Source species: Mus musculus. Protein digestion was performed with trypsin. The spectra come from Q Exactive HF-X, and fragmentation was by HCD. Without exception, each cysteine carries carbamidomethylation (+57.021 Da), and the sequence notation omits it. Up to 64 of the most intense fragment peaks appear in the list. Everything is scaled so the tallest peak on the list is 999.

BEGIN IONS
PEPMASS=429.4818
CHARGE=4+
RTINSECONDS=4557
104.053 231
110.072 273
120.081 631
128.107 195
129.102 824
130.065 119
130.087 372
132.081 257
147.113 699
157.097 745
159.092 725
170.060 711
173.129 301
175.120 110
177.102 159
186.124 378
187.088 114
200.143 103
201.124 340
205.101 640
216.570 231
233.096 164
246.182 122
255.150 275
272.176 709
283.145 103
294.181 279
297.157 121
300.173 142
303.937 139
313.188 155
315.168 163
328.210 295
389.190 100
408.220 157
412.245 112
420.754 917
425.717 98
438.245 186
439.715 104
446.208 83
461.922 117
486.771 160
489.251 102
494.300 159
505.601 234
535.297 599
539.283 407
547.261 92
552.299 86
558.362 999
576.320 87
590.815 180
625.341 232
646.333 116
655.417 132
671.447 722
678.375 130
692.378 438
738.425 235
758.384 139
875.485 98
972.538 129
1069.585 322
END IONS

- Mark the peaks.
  {"y1": 147.113, "y2": 294.181, "y4": 494.300, "y5": 625.341, "y6": 738.425, "y7": 875.485, "y7++": 438.245, "y8": 972.538, "y8++": 486.771, "y9": 1069.585, "y9++": 535.297, "y12++": 692.378, "y12+++": 461.922, "y13+++": 505.601, "y14+++": 539.283, "b2": 201.124, "b4": 389.190, "b6": 646.333, "b9++": 489.251, "y1-H2O": 129.102, "y1-NH3": 130.087, "y10-H2O++": 590.815, "a2": 173.129, "GKE-H2O internal": 297.157, "GKE internal": 315.168, "MGKE internal": 446.208, "Imm-M": 104.053, "Imm-H": 110.072, "Imm-F": 120.081}

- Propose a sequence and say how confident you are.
  VTMGKEPPHLMSIFK, probability 99%

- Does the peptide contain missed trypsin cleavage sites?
  Missed cleavage count: 1; located after K5.

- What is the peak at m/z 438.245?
  m/z 438.245 is identified as y7++, representing the last 7 residues (HLMSIFK), charge 2+.

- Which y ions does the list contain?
  y1, y2, y4, y5, y6, y7, y8, y9, y12, y13 and y14.